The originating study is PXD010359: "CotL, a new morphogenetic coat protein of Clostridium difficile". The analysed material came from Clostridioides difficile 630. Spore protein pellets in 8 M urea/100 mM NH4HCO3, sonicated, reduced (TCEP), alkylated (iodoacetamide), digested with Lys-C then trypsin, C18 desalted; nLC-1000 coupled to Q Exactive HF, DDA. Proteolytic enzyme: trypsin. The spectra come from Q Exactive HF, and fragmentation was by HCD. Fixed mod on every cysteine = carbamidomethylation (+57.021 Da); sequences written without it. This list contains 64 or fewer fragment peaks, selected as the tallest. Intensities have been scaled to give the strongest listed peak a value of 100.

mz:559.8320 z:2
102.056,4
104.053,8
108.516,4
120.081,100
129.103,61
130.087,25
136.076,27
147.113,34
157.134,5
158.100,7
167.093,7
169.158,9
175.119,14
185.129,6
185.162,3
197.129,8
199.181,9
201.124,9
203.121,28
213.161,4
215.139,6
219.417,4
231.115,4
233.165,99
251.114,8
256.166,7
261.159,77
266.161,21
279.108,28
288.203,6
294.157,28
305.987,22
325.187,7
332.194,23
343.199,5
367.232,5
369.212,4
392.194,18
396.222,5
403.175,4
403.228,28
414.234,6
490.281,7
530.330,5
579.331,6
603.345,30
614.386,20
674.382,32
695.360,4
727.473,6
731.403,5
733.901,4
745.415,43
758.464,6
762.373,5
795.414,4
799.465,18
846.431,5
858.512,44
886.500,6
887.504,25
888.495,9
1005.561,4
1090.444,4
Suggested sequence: IFLAASLAANK (prob. 0.99)
Mods: none
Theoretical neutral mass: 1117.6495 Da
Share of listed intensity explained: 59%
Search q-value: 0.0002
Taxon: Clostridioides difficile
What each peak is: 120.08: F immonium, 129.10: y1-H2O+, 130.09: y1-NH3+, 147.11: y1+, 157.13: LA-CO internal, 185.13: LA internal, 201.12: SL internal, 233.17: a2+, 256.17: LAA internal, 261.16: b2+, 332.19: y3+, 343.20: LAAS internal, 403.23: y4+, 603.35: b6+, 674.38: y7+, 745.42: y8+, 858.51: b9+, 1005.56: y10+